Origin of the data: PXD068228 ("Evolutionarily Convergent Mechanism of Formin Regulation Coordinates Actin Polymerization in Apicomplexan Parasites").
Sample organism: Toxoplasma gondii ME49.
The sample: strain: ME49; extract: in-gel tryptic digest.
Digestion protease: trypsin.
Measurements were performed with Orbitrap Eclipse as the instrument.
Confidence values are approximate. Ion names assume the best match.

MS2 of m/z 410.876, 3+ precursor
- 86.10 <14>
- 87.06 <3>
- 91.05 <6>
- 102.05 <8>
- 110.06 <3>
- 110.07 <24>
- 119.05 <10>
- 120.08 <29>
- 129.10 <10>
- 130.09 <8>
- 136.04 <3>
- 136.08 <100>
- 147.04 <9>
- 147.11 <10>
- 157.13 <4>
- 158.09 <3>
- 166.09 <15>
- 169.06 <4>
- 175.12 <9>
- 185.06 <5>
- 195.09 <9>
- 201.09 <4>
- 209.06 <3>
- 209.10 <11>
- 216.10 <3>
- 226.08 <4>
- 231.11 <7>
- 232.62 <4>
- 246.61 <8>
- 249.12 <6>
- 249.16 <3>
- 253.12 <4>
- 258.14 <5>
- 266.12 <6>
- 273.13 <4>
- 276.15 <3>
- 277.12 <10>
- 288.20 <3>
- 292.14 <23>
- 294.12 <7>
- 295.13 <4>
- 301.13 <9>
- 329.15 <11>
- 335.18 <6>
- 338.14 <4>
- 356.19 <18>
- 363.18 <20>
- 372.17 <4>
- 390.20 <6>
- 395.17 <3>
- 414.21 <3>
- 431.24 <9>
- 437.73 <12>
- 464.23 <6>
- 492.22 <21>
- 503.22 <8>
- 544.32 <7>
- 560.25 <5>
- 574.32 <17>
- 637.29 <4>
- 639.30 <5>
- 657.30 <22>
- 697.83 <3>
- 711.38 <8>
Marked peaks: 86.10 imm L/I | 87.06 a1+ | 102.05 imm E | 110.07 imm H | 129.10 y1-H2O+ | 130.09 y1-NH3+ | 136.08 imm Y | 147.11 y1+ | 209.10 HA internal | 216.10 a2+ | 226.08 b2-H2O+ | 258.14 y2-H2O+ | 273.13 YH-CO internal | 276.15 y2+ | 301.13 YH internal | 329.15 b5++ | 356.19 y6++ | 372.17 YHA internal | 390.20 y3+ | 414.21 LYH internal | 437.73 y7++ | 574.32 y5+ | 657.30 b5+ | 711.38 y6+
Match: NELYHALNEK
Est. probability: 99%
Other possibilities: none
PTMs: none
Matched intensity: 51%
Cleavages seen: 6 of 9
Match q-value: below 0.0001
From protein: Dihydroorotate dehydrogenase (quinone), mitochondrial (TGME49_210790, A0A125YJK1)
Order not shown by the fragments: N1-L3, A6-L7